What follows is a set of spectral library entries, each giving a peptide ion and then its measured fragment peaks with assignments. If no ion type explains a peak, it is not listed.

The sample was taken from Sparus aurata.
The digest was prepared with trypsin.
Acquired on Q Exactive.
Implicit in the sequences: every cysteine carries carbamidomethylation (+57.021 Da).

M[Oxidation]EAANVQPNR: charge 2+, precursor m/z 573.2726
84.045 [16](imm(E-H2O)) 87.056 [8](imm(N)) 102.056 [12](imm(E)) 175.119 [28](y1) 213.087 [11](b2-CH4SO) 249.090 [47](a2) 259.075 [27](b2-H2O) 277.085 [62](b2)
284.125 [21](b3-CH4SO) 348.122 [69](b3) 355.162 [13](b4-CH4SO) 369.188 [34](y3-NH3) 386.215 [100](y3) 497.246 [12](y4-NH3) 514.273 [44](y4) 516.174 [12](b5-NH3)
541.273 [16](precursor-CH4SO 2+) 613.342 [44](y5) 632.269 [18](b6) 727.383 [78](y6) 798.422 [91](y7) 869.458 [73](y8) 998.503 [10](y9)
P(correct): 0.99

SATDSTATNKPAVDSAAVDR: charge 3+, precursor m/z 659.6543
159.075 [51](b2) 175.118 [34](y1) 242.111 [7](b3-H2O) 260.122 [8](b3) 270.105 [7](int(ATD-H2O)) 288.117 [9](int(ATD)) 344.190 [7](int(TNK)) 357.138 [10](b4-H2O)
389.211 [8](y3) 460.249 [15](y4) 618.317 [22](y6) 707.863 [13](y14 2+) 733.342 [22](y7) 758.387 [10](y15 2+) 801.905 [12](y16 2+) 802.403 [16](y16 2+ M+1)
832.413 [12](y8) 835.402 [12](b18-H2O 2+) 859.415 [12](y17 2+) 903.449 [12](y9) 909.940 [12](y18 2+) 1000.499 [100](y10)
P(correct): 0.99

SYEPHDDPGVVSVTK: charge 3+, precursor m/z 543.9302
129.102 [21](y1-H2O) 136.075 [21](imm(Y)) 147.113 [14](y1) 223.107 [100](a2) 248.160 [20](y2) 254.149 [9](int(PGV)) 434.259 [19](y4) 465.172 [16](int(PHDD))
533.329 [24](y5) 577.297 [11](y11 2+) 577.797 [15](y11 2+ M+1) 625.823 [15](y12 2+) 786.471 [23](y8)
P(correct): 0.99

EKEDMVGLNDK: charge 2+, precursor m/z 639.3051
101.107 [4](imm(K)) 102.055 [11](a1) 104.053 [4](imm(M)) 129.102 [100](y1-H2O) 130.086 [19](y1-NH3) 147.112 [28](y1) 157.096 [5](int(VG)) 240.133 [38](b2-H2O)
245.076 [4](int(ED)) 258.144 [17](b2) 262.138 [10](y2) 285.154 [4](int(GLN)) 359.154 [7](y3-NH3) 369.175 [10](b3-H2O) 376.181 [16](y3) 387.184 [8](b3)
400.181 [4](int(GLND)) 484.200 [8](b4-H2O) 489.264 [6](y4) 546.286 [35](y5) 574.781 [5](y10 2+) 630.298 [12](precursor-H2O 2+) 630.799 [12](precursor-H2O 2+ M+1) 645.354 [17](y6)
776.395 [13](y7) 891.419 [18](y8) 1002.449 [4](y9-H2O) 1020.461 [18](y9)
P(correct): 0.99